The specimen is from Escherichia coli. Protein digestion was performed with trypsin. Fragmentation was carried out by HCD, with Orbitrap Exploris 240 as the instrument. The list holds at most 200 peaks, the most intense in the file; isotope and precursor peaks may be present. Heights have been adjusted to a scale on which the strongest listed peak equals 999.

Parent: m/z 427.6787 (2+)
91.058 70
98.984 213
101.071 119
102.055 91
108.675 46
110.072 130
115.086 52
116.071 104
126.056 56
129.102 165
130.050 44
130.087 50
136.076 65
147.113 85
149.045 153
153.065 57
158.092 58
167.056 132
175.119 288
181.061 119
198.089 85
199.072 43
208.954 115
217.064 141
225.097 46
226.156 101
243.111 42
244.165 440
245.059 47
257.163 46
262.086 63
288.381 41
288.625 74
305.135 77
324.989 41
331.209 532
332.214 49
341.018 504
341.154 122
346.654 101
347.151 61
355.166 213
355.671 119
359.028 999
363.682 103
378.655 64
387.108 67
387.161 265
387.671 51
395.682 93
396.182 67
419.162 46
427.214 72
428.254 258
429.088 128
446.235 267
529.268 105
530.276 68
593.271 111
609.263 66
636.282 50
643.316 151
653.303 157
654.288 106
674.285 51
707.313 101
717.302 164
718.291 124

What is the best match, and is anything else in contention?
1. M(ox)NM(ox)DGVR	secure

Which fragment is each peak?
175.119 (y1) | 331.209 (y3) | 446.235 (y4) | 593.271 (y5) | 707.313 (y6) | 262.086 (b2) | 158.092 (y1-NH3) | 257.163 (y2-NH3) | 288.625 (y5-NH3++) | 643.316 (y6-CH4SO) | 198.089 (b2-CH4SO) | 245.059 (b2-NH3) | 419.162 (precursor-NH3++) | 332.214 (y3 13C)

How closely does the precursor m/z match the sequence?
The calculated m/z is 427.6784, so the error is +0.7 ppm.

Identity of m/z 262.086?
The identity of the m/z 262.086 peak is b2: the first 2 residues (MN), charge 1+.